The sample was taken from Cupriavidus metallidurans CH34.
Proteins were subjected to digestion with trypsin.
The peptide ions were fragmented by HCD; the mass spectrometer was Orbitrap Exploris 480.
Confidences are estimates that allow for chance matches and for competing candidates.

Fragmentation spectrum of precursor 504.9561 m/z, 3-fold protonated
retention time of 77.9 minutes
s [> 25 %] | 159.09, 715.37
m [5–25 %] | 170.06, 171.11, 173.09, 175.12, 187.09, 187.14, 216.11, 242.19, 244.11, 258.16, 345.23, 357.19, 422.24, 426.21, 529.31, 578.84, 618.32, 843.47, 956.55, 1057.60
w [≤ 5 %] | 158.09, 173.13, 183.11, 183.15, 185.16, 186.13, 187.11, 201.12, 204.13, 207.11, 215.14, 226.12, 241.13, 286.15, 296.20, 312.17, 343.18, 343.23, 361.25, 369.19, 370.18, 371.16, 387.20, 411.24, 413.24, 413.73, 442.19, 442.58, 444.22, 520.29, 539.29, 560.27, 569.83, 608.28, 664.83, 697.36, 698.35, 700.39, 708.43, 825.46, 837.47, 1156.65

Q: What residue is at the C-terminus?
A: That is arginine (R).

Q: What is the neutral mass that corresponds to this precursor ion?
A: 1511.846 Da, found by subtracting 1.00728 from the m/z and multiplying the difference by 3.

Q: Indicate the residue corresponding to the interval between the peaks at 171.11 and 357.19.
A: The separation is 186.08, consistent with tryptophan (W) at residue mass 186.08.

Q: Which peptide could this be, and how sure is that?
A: IGWVTLKPGTDAVR
Confidence: high
Not ruled out: none in contention

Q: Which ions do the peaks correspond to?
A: y1 175.12, y3 345.23, y6 618.32, y7 715.37, y8 843.47, y8++ 422.24, y9 956.55, y10 1057.60, y10++ 529.31, y11++ 578.84, y13++ 700.39, b2 171.11, b3 357.19, y1-NH3 158.09, y7-H2O 697.36, y7-NH3 698.35, y8-H2O 825.46, y8-H2O++ 413.24, y8-NH3++ 413.73, y11-H2O++ 569.83, b5-H2O 539.29, int VT-CO 173.13, int VT-H2O 183.11, int TL-CO 187.14, int VT 201.12, int TL 215.14, int GW-CO 216.11, int LK 242.19, int GW 244.11, int WV-CO 258.16, int WV 286.15, int GWV 343.18, int TLK 343.23, int WVT-H2O 369.19, int PGTD 371.16, int WVT 387.20, int PGTDA 442.19, int GWVT 444.22, imm. W 159.09

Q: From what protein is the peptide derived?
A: Lipoprotein (Rmet_4988, Q1LDC6), residues 151 to 164.

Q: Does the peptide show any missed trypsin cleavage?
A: Zero.

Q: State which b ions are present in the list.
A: b2 and b3.